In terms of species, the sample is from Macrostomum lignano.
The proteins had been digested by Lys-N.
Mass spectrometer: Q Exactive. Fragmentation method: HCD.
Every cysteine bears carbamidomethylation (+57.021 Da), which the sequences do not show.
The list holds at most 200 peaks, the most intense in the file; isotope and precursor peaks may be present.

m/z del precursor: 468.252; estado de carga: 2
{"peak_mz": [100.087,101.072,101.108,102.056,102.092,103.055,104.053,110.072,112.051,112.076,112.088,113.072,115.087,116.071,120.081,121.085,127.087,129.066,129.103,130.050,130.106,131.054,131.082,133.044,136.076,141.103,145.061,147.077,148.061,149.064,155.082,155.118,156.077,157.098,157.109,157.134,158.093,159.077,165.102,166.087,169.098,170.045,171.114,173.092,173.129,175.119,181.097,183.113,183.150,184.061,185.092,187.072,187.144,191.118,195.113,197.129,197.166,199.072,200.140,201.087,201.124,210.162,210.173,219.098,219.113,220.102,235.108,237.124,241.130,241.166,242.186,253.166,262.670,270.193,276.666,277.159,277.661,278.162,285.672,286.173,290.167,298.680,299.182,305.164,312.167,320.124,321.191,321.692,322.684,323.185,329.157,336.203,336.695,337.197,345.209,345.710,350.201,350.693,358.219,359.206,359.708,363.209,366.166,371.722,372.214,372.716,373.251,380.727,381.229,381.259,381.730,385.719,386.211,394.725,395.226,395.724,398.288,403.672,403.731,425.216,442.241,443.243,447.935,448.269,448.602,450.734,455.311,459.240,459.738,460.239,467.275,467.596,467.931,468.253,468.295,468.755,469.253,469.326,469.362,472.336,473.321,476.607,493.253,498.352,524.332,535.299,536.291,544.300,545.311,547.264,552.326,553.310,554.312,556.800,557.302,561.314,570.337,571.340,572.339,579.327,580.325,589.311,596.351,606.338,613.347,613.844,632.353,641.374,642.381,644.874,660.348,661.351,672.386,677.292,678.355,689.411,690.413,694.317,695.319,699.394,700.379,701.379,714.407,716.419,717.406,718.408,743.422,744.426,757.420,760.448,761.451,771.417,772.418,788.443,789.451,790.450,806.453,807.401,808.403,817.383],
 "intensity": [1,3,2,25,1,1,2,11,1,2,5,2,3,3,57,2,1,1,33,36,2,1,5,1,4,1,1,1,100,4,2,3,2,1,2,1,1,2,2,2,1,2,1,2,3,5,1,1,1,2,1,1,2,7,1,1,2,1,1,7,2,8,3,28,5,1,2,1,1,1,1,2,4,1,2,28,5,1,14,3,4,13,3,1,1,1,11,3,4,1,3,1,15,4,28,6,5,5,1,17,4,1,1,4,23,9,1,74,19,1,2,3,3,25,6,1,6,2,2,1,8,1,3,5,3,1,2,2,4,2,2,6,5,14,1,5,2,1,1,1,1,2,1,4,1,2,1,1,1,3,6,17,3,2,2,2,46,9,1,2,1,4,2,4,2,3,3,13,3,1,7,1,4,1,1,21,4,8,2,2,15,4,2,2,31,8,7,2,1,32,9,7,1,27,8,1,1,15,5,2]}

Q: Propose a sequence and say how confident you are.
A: KLRGDFAE 0.99

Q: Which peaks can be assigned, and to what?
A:
m/z 101.108: a1
m/z 102.056: immonium E
m/z 112.088: immonium R-NH3
m/z 120.081: immonium F
m/z 121.085: immonium F isotope
m/z 130.050: y1-H2O
m/z 131.054: y1-H2O isotope
m/z 148.061: y1
m/z 149.064: y1 isotope
m/z 191.118: FA-CO internal
m/z 201.087: y2-H2O
m/z 219.098: y2
m/z 219.113: FA internal
m/z 220.102: y2 isotope
m/z 242.186: b2
m/z 270.193: LR internal
m/z 276.666: b5-H2O^2+
m/z 277.159: b5-NH3^2+
m/z 277.661: b5-NH3^2+ isotope
m/z 278.162: b5-NH3^2+ 2nd isotope
m/z 285.672: b5^2+
m/z 286.173: b5^2+ isotope
m/z 320.124: GDF internal
m/z 329.157: RGD internal
m/z 350.201: b6-H2O^2+
m/z 350.693: b6-NH3^2+
m/z 359.206: b6^2+
m/z 359.708: b6^2+ isotope
m/z 366.166: y3
m/z 381.259: b3-NH3
m/z 385.719: b7-H2O^2+
m/z 386.211: b7-NH3^2+
m/z 394.725: b7^2+
m/z 395.226: b7^2+ isotope
m/z 398.288: b3
m/z 442.241: LRGD internal
m/z 443.243: LRGD internal isotope
m/z 455.311: b4
m/z 459.738: prec-NH3^2+
m/z 460.239: prec-NH3^2+ isotope
m/z 468.253: prec^2+
m/z 468.755: prec^2+ isotope
m/z 469.253: prec^2+ 2nd isotope
m/z 552.326: b5-H2O
m/z 553.310: b5-NH3
m/z 554.312: b5-NH3 isotope
m/z 570.337: b5
m/z 571.340: b5 isotope
m/z 572.339: b5 2nd isotope
m/z 677.292: y6-NH3
m/z 689.411: a6
m/z 690.413: a6 isotope
m/z 694.317: y6
m/z 695.319: y6 isotope
m/z 699.394: b6-H2O
m/z 700.379: b6-NH3
m/z 701.379: b6-NH3 isotope
m/z 717.406: b6
m/z 718.408: b6 isotope
m/z 760.448: a7
m/z 761.451: a7 isotope
m/z 771.417: b7-NH3
m/z 772.418: b7-NH3 isotope
m/z 788.443: b7
m/z 789.451: b7 isotope
m/z 790.450: b7 2nd isotope
m/z 807.401: y7
m/z 808.403: y7 isotope

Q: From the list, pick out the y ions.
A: y1, y2, y3, y6 and y7.